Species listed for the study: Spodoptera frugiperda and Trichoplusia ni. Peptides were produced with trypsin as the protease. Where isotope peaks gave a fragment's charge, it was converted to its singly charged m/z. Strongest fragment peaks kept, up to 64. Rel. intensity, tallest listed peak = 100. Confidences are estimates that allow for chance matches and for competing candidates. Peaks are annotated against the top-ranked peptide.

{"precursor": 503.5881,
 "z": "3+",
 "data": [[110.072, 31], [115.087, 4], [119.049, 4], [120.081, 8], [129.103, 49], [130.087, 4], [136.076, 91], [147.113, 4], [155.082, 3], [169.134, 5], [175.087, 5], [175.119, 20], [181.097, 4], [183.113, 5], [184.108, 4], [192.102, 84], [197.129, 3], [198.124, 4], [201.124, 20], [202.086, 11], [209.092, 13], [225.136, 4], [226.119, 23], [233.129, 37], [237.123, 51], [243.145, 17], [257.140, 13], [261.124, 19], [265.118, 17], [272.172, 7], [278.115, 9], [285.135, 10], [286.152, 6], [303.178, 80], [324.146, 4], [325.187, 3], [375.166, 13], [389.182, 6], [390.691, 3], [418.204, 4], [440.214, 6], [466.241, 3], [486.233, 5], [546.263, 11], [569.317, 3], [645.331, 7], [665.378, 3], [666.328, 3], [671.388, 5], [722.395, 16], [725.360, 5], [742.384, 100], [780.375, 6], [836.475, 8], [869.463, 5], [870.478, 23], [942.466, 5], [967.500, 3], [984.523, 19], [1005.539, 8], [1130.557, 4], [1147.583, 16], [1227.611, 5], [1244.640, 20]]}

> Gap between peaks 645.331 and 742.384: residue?
The gap is 97.053, which matches proline (P), residue mass 97.053.

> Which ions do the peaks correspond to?
175.119 y1 +R | 303.178 y2 +Q | 418.204 y3 +D | 546.263 y4 +Q | 645.331 y5 +V | 742.384 y6 +P | 870.478 y7 +K | 984.523 y8 +N | 1147.583 y9 +Y | 1244.640 y10 +P | 265.118 b2 +YT | 286.152 y2-NH3 | 725.360 y6-NH3 | 967.500 y8-NH3 | 1130.557 y9-NH3 | 1227.611 y10-NH3 | 237.123 a2 | 169.134 int PV-CO | 197.129 int PV | 233.129 int PY-CO | 243.145 int NK | 261.124 int PY | 278.115 int YN | 325.187 int PVQ | 375.166 int PYN | 440.214 int PVQD | 136.076 imm Y

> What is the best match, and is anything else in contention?
YTPYNKPVQDQR [99%]

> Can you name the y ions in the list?
y1, y2, y3, y4, y5, y6, y7, y8, y9 and y10.

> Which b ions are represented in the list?
b2.

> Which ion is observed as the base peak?
At m/z 742.384: y6, corresponding to the last 6 residues (PVQDQR), charge 1+.

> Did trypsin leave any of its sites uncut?
None present.